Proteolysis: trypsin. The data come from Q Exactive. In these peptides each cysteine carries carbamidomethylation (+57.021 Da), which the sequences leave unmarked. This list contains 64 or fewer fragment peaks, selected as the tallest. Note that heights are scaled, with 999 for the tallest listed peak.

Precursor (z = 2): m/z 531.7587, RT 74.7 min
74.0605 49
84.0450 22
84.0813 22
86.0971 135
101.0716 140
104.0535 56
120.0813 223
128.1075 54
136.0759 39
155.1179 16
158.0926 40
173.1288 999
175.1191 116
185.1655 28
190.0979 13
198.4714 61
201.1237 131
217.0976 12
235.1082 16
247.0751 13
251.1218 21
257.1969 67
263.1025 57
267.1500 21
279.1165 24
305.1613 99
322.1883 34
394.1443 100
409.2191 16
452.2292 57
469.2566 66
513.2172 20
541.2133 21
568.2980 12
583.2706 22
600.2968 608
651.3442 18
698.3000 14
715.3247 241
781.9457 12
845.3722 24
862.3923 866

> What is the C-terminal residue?
R, that is, arginine.

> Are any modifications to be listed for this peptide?
Nope.

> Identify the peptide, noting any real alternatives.
TVFDMFFR
Certainty: 0.99

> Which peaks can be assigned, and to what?
m/z 175.1191: y1
m/z 322.1883: y2
m/z 469.2566: y3
m/z 600.2968: y4
m/z 715.3247: y5
m/z 862.3923: y6
m/z 201.1237: b2
m/z 158.0926: y1-17
m/z 305.1613: y2-17
m/z 452.2292: y3-17
m/z 583.2706: y4-17
m/z 698.3000: y5-17
m/z 845.3722: y6-17
m/z 74.0605: a1
m/z 173.1288: a2
m/z 235.1082: FD-28 internal
m/z 247.0751: DM internal
m/z 251.1218: MF-28 internal
m/z 263.1025: FD internal
m/z 279.1165: MF internal
m/z 394.1443: FDM internal
m/z 541.2133: FDMF internal
m/z 104.0535: imm. M
m/z 120.0813: imm. F

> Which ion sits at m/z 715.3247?
The peak at m/z 715.3247 is the ion y5, which here means the last 5 residues (DMFFR), charge 1+.

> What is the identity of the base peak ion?
mz=173.1288; ion=a2; description=the first 2 residues (TV), charge 1+, minus CO

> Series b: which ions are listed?
b2.

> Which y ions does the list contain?
y1, y2, y3, y4, y5 and y6.